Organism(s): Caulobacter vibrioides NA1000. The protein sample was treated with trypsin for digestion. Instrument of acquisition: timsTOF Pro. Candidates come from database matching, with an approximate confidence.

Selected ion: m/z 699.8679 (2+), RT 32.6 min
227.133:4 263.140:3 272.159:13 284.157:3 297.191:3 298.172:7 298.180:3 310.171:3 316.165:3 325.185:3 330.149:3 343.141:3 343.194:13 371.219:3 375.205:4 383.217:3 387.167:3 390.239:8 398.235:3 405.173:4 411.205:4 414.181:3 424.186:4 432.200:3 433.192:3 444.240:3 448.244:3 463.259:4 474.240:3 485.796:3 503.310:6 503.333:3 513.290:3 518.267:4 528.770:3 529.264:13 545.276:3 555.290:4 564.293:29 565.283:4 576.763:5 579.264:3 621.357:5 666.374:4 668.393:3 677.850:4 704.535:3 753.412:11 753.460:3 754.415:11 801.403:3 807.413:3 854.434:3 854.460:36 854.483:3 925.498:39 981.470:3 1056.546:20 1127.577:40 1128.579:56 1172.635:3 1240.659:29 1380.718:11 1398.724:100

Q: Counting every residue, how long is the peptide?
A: Residue count: 13.

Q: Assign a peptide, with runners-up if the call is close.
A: SAIAMATSYLKDK
Estimated probability: 0.99

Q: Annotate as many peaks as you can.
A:
272.159 b3
325.185 b4-H2O
343.194 b4
390.239 y3
463.259 y8++
474.240 b5
503.310 y4
528.770 y9++
545.276 b6
555.290 y10-H2O++
564.293 y10++
666.374 y5
753.412 y6
854.460 y7
925.498 y8
1056.546 y9
1127.577 y10
1240.659 y11
1398.724 precursor

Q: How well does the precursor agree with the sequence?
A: Compared with the calculated m/z (699.8685), the error amounts to -0.9 ppm.

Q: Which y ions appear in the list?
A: y3, y4, y5, y6, y7, y8, y9, y10 and y11.